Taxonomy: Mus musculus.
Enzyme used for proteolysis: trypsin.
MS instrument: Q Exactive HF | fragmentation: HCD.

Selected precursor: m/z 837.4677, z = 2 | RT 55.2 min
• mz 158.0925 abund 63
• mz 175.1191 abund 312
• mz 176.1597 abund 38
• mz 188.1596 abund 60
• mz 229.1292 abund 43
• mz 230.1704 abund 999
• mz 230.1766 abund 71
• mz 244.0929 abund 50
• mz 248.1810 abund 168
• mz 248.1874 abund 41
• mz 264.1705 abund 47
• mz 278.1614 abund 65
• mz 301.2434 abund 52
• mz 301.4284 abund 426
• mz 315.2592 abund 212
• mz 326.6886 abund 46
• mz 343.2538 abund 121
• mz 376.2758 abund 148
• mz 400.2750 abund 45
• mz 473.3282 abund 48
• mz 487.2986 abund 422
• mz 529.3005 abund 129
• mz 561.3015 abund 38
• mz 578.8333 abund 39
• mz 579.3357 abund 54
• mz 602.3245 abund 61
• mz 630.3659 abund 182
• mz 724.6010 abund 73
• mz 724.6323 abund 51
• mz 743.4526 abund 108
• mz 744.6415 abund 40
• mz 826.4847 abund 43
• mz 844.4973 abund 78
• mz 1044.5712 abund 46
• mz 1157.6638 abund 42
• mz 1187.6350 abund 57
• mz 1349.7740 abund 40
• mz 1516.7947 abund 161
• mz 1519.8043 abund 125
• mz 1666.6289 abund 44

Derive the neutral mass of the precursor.
First m/z − 1.00728, then × 2: 1672.921 Da.

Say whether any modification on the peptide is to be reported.
Yep: a TMT 6/10/11-plex tag on the N-terminus.

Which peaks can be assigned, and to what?
  175.1191 y1
  487.2986 y4
  602.3245 y5
  1044.5712 y9
  343.2538 b1
  400.2750 b2
  630.3659 b4
  743.4526 b5
  844.4973 b6
  1187.6350 b9
  158.0925 y1-NH3
  229.1292 y2-NH3
  826.4847 b6-H2O
  315.2592 a1
  473.3282 a3
  230.1704 intact tag

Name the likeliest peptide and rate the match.
[TMT6plex]-LGTEITVEDQLAR (99%)